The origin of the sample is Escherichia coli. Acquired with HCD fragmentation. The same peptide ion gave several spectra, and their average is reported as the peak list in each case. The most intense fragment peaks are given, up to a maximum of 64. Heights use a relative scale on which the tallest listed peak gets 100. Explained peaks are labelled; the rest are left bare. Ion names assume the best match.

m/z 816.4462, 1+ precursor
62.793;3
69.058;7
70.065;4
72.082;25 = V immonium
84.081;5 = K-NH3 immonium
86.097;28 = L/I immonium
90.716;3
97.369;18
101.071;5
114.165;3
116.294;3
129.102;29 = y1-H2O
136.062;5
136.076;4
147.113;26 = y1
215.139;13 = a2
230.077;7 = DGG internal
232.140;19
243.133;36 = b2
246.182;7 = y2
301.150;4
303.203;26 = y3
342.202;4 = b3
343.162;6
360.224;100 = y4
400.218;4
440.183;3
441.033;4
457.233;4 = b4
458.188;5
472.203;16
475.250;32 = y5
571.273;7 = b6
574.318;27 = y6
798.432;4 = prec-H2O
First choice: LEVDGGVK
Reliability: 99%
Mods: none; Intensity explained: 77%